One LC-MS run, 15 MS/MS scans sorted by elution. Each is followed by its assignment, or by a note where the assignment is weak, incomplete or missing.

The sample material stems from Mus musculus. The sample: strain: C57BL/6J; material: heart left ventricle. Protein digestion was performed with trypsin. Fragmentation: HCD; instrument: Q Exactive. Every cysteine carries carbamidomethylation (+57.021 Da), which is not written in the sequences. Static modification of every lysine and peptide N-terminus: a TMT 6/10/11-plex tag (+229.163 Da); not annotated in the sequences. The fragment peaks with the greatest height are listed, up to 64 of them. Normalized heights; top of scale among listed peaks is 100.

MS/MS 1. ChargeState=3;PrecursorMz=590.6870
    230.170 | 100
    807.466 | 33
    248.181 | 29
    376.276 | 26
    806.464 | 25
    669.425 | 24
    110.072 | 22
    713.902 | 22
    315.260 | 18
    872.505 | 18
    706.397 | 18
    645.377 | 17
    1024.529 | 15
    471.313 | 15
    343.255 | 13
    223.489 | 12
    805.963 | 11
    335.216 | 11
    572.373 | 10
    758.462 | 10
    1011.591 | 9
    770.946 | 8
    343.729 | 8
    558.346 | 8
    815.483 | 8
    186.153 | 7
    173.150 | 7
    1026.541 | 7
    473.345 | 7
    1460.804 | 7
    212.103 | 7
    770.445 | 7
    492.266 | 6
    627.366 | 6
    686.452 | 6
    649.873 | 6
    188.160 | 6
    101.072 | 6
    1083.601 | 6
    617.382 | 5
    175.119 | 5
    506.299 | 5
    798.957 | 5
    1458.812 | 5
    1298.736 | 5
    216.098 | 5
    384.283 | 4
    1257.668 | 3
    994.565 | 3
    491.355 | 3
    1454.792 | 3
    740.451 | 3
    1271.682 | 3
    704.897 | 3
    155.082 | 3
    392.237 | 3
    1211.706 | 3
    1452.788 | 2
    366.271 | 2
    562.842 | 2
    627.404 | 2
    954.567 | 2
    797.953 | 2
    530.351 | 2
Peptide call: IQSSIGGPNPGRK selected as M+1
Confidence: 99%
From protein: NHL repeat-containing protein 2 (Nhlrc2, Q8BZW8)
Peak assignments: whole tag 230.17, y1 376.28, y4-NH3 669.43, y12++ 713.90, a1 315.26, b7 872.51, b4 645.38, b2 471.31, b1 343.26, y4-NH3++ 335.22, y3-NH3 572.37, b5 758.46, y8 1011.59, y4++ 343.73, b3 558.35, b6 815.48, PN internal 212.10, b4-H2O 627.37, y4 686.45, y11++ 649.87, immonium Q 101.07, b9 1083.60, a4 617.38, y8++ 506.30, y11 1298.74, QS internal 216.10, y8-NH3 994.57, b5-H2O 740.45, y12-H2O++ 704.90, GP internal 155.08, y5-NH3++ 392.24, y10 1211.71, y9++ 562.84, y7 954.57, a3 530.35

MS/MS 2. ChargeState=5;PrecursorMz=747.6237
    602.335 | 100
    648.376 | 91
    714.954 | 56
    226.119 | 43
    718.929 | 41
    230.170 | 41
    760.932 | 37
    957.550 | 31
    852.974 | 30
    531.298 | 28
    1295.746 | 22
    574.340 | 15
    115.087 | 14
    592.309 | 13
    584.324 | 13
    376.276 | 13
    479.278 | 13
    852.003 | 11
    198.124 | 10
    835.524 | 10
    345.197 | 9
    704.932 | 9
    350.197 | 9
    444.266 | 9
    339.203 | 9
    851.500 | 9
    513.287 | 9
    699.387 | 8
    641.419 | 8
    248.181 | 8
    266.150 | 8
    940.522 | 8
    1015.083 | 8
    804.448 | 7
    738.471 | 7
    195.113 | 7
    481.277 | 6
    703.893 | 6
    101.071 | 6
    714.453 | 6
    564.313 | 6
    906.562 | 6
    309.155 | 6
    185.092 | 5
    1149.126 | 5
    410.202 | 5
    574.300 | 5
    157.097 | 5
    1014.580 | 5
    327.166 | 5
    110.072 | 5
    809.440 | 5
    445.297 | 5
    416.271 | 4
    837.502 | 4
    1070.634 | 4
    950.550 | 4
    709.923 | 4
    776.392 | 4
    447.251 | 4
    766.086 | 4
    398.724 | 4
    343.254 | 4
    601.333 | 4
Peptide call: DVSAPPPVSKPPAPTQPSPQPQIPCPARK selected as M+2
Confidence: 95%
Lower-ranked matches: DVSAPPPVSKPPAPTQ[+0.9840]PSPQPQIPCPARK selected as M+1 (prob. 5%)
The 1 Da shift has two readings: isotope or deamidation.
From protein: Pyruvate dehydrogenase protein X component, mitochondrial (Pdhx, Q8BKZ9)
Peak assignments (first sequence): b4 602.34, y9++ 648.38, QP internal 226.12, b10++ 718.93, whole tag 230.17, y11++ 760.93, y6 957.55, y13++ 852.97, b3 531.30, y9 1295.75, a4 574.34, PPAPTQ internal 592.31, b4-H2O 584.32, y1 376.28, y6++ 479.28, b13++ M+1 852.00, QP-CO internal 198.12, PPPVSK internal 835.52, b1 345.20, b2 444.27, PQI internal 339.20, b13++ 851.50, b3-H2O 513.29, b5 699.39, PVSK internal 641.42, APP internal 266.15, y6-NH3 940.52, b16++ M+1 1015.08, y12++ 804.45, PPVSK internal 738.47, PP internal 195.11, y10-NH3++ 703.89, immonium Q 101.07, PQPQI internal 564.31, PTQ-H2O internal 309.16, PS internal 185.09, QPSP internal 410.20, PS-CO internal 157.10, b16++ 1014.58, PTQ internal 327.17, SK internal 445.30, a2 416.27, y7 1070.63, b15++ 950.55, b10-H2O++ 709.92, y19+++ 766.09

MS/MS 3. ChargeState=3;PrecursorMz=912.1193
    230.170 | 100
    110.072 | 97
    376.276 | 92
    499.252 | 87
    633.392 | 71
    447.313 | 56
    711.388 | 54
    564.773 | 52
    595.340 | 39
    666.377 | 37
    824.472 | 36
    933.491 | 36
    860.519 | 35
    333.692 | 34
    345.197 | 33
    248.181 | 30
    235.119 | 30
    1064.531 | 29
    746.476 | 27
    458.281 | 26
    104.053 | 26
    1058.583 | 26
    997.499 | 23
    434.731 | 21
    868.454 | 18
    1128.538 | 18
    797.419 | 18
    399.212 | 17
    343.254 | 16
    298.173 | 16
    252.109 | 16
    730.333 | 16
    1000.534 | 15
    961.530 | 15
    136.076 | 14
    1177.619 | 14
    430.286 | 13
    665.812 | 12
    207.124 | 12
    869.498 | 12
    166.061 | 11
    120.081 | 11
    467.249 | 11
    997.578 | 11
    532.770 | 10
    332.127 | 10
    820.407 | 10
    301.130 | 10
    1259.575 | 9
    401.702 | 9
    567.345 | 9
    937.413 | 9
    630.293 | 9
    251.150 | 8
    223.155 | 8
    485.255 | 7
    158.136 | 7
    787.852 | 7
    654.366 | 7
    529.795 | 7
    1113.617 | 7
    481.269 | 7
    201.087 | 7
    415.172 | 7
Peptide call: DLHAMAEMMAENYHNIWAK selected as M+1
Confidence: 98%
From protein: Ryanodine receptor 2 (Ryr2, E9Q401)
Peak assignments: whole tag 230.17, immonium H 110.07, y1 376.28, b7++ 499.25, y3 633.39, y2 447.31, b8++ 564.77, b3 595.34, b4 666.38, y5 860.52, b4++ 333.69, b1 345.20, y4 746.48, b2 458.28, immonium M 104.05, b7 997.50, b6++ 434.73, b6 868.45, b8 1128.54, b5 797.42, b5++ 399.21, b3++ 298.17, HN internal 252.11, b11++ 730.33, immonium Y 136.08, a2 430.29, b10++ 665.81, y6 997.58, MAE internal 332.13, YH internal 301.13, b9 1259.58, a3 567.35, b14++ 937.41, b9++ 630.29, LH internal 251.15, LH-CO internal 223.16, AE internal 201.09, NYH internal 415.17

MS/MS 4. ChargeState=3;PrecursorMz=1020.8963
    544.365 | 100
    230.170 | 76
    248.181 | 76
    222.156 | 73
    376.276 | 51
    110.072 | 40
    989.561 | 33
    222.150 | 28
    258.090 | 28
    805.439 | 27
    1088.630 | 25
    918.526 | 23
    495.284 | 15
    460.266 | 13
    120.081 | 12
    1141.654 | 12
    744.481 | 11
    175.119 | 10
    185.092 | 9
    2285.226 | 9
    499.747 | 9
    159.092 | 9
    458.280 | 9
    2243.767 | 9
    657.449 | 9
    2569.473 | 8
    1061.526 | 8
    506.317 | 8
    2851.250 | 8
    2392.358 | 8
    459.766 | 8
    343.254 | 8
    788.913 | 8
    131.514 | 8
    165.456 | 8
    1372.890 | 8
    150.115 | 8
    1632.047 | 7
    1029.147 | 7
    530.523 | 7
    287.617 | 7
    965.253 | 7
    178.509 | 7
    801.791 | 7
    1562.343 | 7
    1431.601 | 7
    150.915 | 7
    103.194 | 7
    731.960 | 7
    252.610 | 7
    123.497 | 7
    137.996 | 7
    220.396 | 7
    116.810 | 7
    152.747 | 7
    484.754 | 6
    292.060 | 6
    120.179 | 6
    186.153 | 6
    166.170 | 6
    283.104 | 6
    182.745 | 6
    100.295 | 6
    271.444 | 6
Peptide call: LYQGNLAVTTLGSPCLPWNSLPAK selected as M+2
Confidence: 90%
From protein: Prothrombin (F2, P19221)
Peak assignments: y3 544.37, whole tag 230.17, y1 376.28, b7 989.56, b5 805.44, b8 1088.63, b6 918.53, y8 1141.65, y5 744.48, immonium W 159.09, y4 657.45, b2 506.32, b1 343.25

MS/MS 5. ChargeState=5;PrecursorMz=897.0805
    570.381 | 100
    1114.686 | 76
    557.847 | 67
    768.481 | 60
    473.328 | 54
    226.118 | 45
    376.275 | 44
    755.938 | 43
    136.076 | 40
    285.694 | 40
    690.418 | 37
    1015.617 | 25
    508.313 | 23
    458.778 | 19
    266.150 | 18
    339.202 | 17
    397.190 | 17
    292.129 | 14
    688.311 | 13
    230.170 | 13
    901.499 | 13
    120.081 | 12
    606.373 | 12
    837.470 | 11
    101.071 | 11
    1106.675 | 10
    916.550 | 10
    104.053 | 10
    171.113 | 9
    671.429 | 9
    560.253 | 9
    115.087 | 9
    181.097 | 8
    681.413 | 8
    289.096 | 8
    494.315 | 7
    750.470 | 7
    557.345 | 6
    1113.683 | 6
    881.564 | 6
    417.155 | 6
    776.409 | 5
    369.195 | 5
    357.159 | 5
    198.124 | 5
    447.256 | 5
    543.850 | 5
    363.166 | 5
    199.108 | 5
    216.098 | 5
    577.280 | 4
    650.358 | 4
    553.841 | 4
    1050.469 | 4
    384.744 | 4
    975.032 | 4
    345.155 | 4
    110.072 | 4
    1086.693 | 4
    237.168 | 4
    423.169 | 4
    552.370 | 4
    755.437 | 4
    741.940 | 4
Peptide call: KAEEVVPPAMYQFSQYVCQQTGLEMPQLPTPPK selected as M+2
Confidence: 95%
From protein: MICOS complex subunit MIC13 (Micos13, Q8R404)
Peak assignments: y3 570.38, b6 1114.69, b6++ 557.85, y5 768.48, y2 473.33, PQ internal 226.12, y1 376.28, b10++ 755.94, immonium Y 136.08, y3++ 285.69, b9++ 690.42, b5 1015.62, b5++ 508.31, b4++ 458.78, PPA internal 266.15, PQL internal 339.20, PPAM internal 397.19, YQ internal 292.13, PPAMYQ internal 688.31, whole tag 230.17, b12++ 901.50, immonium F 120.08, b7++ 606.37, b11++ 837.47, immonium Q 101.07, y8 1106.68, b4 916.55, immonium M 104.05, GL internal 171.11, y4 671.43, PPAMY internal 560.25, PT-H2O internal 181.10, b9-H2O++ 681.41, CQ internal 289.10, y5-H2O 750.47, y6 881.56, CQQ internal 417.16, MPQ internal 357.16, PQ-CO internal 198.12, QFS internal 363.17, PT internal 199.11, SQ internal 216.10, y8++ 553.84, y5++ 384.74, b13++ 975.03, QFS-H2O internal 345.16, a6 1086.69, y2++ 237.17, MYQ internal 423.17, y3-H2O 552.37

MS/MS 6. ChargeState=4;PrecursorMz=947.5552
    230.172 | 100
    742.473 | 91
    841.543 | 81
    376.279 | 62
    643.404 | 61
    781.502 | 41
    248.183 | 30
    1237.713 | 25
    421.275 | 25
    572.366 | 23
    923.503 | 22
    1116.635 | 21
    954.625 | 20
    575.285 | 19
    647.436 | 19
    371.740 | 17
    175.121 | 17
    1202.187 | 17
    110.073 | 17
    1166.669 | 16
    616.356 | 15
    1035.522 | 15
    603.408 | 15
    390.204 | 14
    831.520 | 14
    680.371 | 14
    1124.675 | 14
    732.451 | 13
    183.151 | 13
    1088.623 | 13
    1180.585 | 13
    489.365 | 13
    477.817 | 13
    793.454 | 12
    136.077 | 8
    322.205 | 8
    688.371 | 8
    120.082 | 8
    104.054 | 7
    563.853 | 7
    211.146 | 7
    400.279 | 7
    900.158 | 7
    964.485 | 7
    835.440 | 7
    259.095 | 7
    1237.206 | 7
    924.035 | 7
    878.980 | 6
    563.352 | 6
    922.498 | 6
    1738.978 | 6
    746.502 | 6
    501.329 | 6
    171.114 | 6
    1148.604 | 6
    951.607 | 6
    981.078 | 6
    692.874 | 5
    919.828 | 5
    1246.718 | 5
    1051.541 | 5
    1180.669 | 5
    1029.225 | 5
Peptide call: GITAAVVINGSVAAVGNTISYKDETIPPVSLLR selected as M+3
Confidence: 85%
From protein: Acyl-coenzyme A thioesterase 2, mitochondrial (Acot2, Q9QYR9)
Peak assignments: whole tag 230.17, b6 742.47, b7 841.54, b5 643.40, y7 781.50, y21++ M+1 1237.71, b4 572.37, y18++ 1116.64, b8 954.63, y1 175.12, y32+++ 1166.67, y14+++ 616.36, y10 1124.68, immonium Y 136.08, b2 400.28, y21++ 1237.21, y14++ 924.04, b3 501.33

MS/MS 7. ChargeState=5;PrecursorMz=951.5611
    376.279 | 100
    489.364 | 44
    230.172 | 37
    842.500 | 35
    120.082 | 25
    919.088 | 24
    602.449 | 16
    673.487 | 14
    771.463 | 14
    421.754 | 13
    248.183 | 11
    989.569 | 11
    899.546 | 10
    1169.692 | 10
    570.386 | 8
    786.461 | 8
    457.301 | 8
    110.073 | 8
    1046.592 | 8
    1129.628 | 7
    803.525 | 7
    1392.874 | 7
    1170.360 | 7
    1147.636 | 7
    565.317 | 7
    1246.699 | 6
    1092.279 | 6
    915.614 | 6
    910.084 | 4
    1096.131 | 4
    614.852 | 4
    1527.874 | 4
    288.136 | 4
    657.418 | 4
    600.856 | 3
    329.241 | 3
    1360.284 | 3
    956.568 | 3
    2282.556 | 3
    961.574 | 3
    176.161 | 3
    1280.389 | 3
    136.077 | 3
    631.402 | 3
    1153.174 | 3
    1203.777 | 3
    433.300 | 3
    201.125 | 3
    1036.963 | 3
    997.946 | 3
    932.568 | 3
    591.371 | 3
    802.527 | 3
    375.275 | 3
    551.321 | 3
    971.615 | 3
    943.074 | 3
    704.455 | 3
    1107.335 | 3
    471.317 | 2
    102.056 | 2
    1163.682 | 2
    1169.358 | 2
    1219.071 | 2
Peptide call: VQLSNAFGTVDATLDVEIQDKPDKPTGPIVIEALLK selected as M+2
Confidence: 85%
From protein: Titin (Ttn, A2ASS6)
Peak assignments: y1 376.28, y2 489.36, whole tag 230.17, b6 842.50, immonium F 120.08, y3 602.45, y4 673.49, b5 771.46, b7 989.57, y26+++ M+1 1169.69, b3 570.39, b2 457.30, b8 1046.59, b9-H2O 1129.63, y5 M+1 803.53, b9 1147.64, b10 1246.70, y6 915.61, b4 657.42, b1 329.24, a7 961.57, y16++ 1203.78, LS internal 201.13, y5 802.53, y24+++ 1107.34, immonium E 102.06, y26+++ 1169.36

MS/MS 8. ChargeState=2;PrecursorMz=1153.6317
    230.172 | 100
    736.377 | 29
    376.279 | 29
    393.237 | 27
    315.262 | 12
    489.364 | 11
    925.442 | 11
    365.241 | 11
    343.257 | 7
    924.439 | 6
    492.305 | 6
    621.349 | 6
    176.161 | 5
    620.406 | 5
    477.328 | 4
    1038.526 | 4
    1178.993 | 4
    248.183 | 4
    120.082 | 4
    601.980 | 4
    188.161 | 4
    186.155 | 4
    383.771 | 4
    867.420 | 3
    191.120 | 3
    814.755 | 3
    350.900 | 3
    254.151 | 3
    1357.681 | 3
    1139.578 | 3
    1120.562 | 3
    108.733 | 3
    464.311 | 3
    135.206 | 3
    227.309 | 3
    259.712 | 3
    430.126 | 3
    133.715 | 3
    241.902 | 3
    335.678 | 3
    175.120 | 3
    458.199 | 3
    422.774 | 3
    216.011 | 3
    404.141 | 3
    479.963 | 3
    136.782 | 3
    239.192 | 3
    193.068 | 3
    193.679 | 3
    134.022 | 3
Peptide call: YVEDMGLTAFTNLMIK selected as M+2
Confidence: 98%
From protein: Murinoglobulin-1 (Mug1, P28665)
Peak assignments: whole tag 230.17, b4 736.38, y1 376.28, b1 393.24, y2 489.36, b6 M+1 925.44, a1 365.24, b6 924.44, b2 492.31, b3 621.35, y3 620.41, immonium F 120.08, b5 867.42, b8-H2O 1120.56, a2 464.31

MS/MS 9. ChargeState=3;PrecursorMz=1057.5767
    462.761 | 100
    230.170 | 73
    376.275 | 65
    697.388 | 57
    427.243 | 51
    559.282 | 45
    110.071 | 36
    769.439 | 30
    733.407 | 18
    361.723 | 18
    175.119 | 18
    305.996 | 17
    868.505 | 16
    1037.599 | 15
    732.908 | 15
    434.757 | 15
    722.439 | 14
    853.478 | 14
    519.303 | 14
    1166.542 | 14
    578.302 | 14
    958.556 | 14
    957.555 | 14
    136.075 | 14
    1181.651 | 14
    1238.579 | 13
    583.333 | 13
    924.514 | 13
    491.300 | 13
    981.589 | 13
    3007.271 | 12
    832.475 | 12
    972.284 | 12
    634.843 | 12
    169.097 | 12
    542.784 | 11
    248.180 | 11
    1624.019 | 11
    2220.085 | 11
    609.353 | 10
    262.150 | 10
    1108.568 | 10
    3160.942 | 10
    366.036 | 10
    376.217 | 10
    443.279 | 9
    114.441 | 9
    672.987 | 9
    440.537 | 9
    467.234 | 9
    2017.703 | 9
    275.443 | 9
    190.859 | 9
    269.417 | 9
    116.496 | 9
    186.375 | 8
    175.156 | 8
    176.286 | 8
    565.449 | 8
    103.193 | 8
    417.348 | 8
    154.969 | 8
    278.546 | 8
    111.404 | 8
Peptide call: EHLLMALAGIDALLIQASYTQQPAESR selected as M+2
Confidence: 90%
From protein: Basement membrane-specific heparan sulfate proteoglycan core protein (Hspg2, Q05793)
Peak assignments: b6++ 462.76, whole tag 230.17, b11++ 697.39, b5++ 427.24, y5 559.28, immonium H 110.07, b12++ M+1 733.41, b4++ 361.72, y1 175.12, b7 1037.60, b12++ 732.91, b4 722.44, b5 853.48, b7++ 519.30, y10 1166.54, b16-H2O++ 957.56, immonium Y 136.08, b9++ 583.33, b6 924.51, PA internal 169.10, b3 609.35, y2 262.15

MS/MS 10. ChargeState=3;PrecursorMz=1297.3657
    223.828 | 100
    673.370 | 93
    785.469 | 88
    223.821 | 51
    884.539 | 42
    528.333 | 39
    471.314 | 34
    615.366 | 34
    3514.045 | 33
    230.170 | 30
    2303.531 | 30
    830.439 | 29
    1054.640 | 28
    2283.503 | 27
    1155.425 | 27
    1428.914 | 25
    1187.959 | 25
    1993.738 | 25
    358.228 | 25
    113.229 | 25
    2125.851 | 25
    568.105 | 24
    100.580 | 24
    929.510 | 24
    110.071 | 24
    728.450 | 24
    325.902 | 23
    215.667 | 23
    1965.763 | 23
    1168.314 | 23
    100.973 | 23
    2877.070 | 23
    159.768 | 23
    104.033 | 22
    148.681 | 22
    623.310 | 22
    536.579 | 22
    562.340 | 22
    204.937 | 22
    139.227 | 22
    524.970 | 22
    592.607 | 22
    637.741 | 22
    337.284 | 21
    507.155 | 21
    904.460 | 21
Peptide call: QLGSLGVLGITAPVQYGGSGLGYLEHVLVM[+15.9949]EEISR selected as M+2
Confidence: 55%
Peak assignments: b6 785.47, b7 884.54, b3 528.33, b2 471.31, b4 615.37, whole tag 230.17, b9 1054.64, b1 358.23, immonium H 110.07, b5 728.45

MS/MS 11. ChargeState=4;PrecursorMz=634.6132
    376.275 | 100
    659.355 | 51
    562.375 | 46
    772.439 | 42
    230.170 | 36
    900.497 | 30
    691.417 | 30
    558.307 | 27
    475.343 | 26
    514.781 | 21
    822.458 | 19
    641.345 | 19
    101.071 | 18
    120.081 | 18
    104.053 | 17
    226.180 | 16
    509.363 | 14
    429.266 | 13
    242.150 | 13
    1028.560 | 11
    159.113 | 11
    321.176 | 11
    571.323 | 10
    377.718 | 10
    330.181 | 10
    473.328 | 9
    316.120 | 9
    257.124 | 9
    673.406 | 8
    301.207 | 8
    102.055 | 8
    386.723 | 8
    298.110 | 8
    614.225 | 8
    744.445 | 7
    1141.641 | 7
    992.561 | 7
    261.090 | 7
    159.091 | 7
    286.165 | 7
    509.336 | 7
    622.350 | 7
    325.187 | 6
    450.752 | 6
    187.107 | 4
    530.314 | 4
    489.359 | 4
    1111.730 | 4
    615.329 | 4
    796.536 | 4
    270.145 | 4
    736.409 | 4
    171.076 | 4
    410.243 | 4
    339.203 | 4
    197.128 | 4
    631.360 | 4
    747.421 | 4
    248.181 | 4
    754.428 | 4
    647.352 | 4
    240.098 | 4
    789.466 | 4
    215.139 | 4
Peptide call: AQETLQQLTSVLGLMESVK selected as M+2
Confidence: 99%
From protein: Perilipin-3 (Plin3, Q9DBG5)
Peak assignments: y1 376.28, b4 659.36, y3 562.38, b5 772.44, whole tag 230.17, b6 900.50, y4 691.42, b3 558.31, y2 475.34, y5 822.46, b4-H2O 641.35, immonium Q 101.07, immonium M 104.05, b2 429.27, LQ internal 242.15, b7 1028.56, SV-CO internal 159.11, QQ internal 257.12, y4-H2O 673.41, b1 301.21, immonium E 102.06, y12-H2O++ 744.45, b8 1141.64, y7 992.56, ME internal 261.09, SV internal 187.11, a3 530.31, TL-H2O internal 197.13, a4 631.36, b5-H2O 754.43, TL internal 215.14

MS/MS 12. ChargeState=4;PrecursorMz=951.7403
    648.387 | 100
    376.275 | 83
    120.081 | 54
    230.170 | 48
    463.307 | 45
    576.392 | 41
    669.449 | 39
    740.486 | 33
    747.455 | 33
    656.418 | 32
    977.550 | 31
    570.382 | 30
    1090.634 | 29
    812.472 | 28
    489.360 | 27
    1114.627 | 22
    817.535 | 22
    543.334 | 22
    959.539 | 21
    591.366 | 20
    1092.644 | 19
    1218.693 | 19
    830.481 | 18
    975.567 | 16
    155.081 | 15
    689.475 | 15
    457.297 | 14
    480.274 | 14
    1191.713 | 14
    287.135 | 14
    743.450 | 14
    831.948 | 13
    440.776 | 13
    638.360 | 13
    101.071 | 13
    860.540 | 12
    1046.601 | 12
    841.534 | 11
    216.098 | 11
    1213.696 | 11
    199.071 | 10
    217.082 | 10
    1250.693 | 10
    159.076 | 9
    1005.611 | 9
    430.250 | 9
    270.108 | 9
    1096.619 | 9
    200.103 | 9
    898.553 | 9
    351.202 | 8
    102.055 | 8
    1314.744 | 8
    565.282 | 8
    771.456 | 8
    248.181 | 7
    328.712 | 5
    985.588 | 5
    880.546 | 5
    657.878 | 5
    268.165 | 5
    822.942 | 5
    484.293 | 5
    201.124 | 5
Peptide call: EALISSFLQGTSQAVSAQ[+0.9840]MSESAGFADLVGQSK
Confidence: 45%
Lower-ranked matches: EALISSFLQGTSQAVSAQMSESAGFADLVGQSK selected as M+1 (prob. 40%); EALISSFLQGTSQ[+0.9840]AVSAQMSESAGFADLVGQSK (prob. 5%)
The 1 Da shift has two readings: isotope or deamidation.
From protein: Obscurin (Obscn, A2AAJ9)
Peak assignments (first sequence): y4 648.39, y1 376.28, immonium F 120.08, whole tag 230.17, y2 463.31, y5 747.46, b4 656.42, b7 977.55, b8 1090.63, b6-H2O 812.47, b3 543.33, b7-H2O 959.54, y3 591.37, b9 1218.69, b6 830.48, y7 975.57, QGT internal 287.14, b5 743.45, immonium Q 101.07, y6 860.54, y8 1046.60, SQ internal 216.10, SE-H2O internal 199.07, SE internal 217.08, y10 1250.69, GT internal 159.08, b2 430.25, QA internal 200.10, immonium E 102.06, IS internal 201.12

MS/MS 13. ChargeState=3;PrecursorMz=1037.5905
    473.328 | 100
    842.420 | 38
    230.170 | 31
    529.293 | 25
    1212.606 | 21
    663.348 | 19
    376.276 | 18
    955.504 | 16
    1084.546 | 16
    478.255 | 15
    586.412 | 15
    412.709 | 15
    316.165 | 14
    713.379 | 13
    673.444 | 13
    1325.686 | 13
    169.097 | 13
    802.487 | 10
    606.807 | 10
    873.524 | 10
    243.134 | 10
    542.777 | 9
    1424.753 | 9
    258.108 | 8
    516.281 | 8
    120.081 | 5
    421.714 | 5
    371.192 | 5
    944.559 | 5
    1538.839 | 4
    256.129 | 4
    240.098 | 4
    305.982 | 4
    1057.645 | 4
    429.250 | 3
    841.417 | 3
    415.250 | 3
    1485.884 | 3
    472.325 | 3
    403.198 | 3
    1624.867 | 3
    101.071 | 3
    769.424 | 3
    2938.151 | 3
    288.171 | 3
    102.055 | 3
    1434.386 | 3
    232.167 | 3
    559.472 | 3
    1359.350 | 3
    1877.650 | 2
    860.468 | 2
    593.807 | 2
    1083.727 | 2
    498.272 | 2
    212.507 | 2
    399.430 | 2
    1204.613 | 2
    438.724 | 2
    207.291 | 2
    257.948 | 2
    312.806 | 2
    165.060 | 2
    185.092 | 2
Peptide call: NANPSELEQIVLSPAFILAAESLPK selected as M+1
Confidence: 99%
From protein: Collagen alpha-3(VI) chain (Col6a3, E9PWQ3)
Peak assignments: y2 473.33, b6 842.42, whole tag 230.17, b3 529.29, b9 1212.61, y1 376.28, b7 955.50, b8 1084.55, y3 586.41, PAF internal 316.17, b5 713.38, y4 673.44, b10 1325.69, PA internal 169.10, y5 802.49, y6 873.52, EL internal 243.13, b11 1424.75, EQ internal 258.11, immonium F 120.08, LEQ internal 371.19, y7 944.56, SPA internal 256.13, EQ-H2O internal 240.10, y8 1057.65, PAFI internal 429.25, b2 415.25, y12 1485.88, SPAF internal 403.20, b13 1624.87, immonium Q 101.07, immonium E 102.06, PS internal 185.09

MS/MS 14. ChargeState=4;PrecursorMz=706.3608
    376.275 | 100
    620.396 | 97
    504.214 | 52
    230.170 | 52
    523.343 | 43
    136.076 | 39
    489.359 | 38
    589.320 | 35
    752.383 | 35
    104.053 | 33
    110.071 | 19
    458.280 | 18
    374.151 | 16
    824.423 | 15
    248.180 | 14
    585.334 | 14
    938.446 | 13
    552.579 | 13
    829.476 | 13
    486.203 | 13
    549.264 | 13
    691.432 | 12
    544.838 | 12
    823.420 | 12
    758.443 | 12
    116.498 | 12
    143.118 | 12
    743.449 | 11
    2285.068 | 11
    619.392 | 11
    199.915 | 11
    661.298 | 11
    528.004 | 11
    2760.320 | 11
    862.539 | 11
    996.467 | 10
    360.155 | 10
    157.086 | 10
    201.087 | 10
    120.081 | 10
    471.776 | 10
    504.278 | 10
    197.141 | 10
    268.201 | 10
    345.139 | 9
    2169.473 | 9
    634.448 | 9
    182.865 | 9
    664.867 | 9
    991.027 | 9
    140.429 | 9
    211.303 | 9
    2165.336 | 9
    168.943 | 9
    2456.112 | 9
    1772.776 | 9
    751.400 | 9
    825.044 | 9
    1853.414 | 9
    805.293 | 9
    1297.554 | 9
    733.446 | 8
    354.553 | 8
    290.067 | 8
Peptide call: IDMYADGTQ[+0.9840]DLMMMIAVAPFK selected as M+2
Confidence: 50%
Lower-ranked matches: IDMYADGTQDLMMMIAVAPFK selected as M+3 (prob. 40%)
The 1 Da shift has two readings: isotope or deamidation.
From protein: Glutathione S-transferase A4 (Gsta4, P24472)
Peak assignments (first sequence): y1 376.28, y3 620.40, whole tag 230.17, y2 523.34, immonium Y 136.08, b3 589.32, b4 752.38, immonium M 104.05, b2 458.28, b5 M+1 824.42, b6 938.45, y4 691.43, b5 823.42, DLM internal 360.16, immonium F 120.08, ADGT internal 345.14

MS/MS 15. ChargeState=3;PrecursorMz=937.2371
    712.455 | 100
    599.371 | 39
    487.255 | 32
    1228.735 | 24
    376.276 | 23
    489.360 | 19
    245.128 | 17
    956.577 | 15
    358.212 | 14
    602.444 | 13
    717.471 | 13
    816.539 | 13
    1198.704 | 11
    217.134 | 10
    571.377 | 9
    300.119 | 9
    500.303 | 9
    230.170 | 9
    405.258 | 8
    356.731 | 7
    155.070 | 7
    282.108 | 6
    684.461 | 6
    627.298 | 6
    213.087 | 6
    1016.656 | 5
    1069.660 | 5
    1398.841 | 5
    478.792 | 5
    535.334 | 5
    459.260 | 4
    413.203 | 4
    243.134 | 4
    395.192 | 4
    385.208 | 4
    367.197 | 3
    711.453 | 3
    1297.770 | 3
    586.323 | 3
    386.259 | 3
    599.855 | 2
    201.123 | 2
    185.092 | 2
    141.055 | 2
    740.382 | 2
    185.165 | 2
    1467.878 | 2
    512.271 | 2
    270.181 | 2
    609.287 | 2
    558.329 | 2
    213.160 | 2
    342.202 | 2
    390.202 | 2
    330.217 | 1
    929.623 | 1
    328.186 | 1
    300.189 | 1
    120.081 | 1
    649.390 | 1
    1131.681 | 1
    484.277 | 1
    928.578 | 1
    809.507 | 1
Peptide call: GVNVIPFLEVIGLPDSIVDILK selected as M+1
Confidence: 99%
From protein: Protein FAM210A (Fam210a, Q8BGY7)
Peak assignments: b5 712.46, b4 599.37, PFLE internal 487.26, y9 1228.74, y1 376.28, y2 489.36, PF internal 245.13, b7 956.58, IPF internal 358.21, y3 602.44, y4 717.47, y5 816.54, b9 1198.70, PF-CO internal 217.13, a4 571.38, PDS internal 300.12, b3 500.30, whole tag 230.17, PDS-H2O internal 282.11, a5 684.46, PDSIVD internal 627.30, PD internal 213.09, y7 1016.66, b8 1069.66, y11 1398.84, LPDS internal 413.20, LE internal 243.13, b10 1297.77, PFLEV internal 586.32, b2 386.26, SI internal 201.12, PD-CO internal 185.09, VI-CO internal 185.17, b12 1467.88, PDSIV internal 512.27, VIG internal 270.18, VI internal 213.16, LEV internal 342.20, FLE internal 390.20, y6 929.62, IVD internal 328.19, SIV internal 300.19, immonium F 120.08, y8 1131.68, a7 928.58, b6 809.51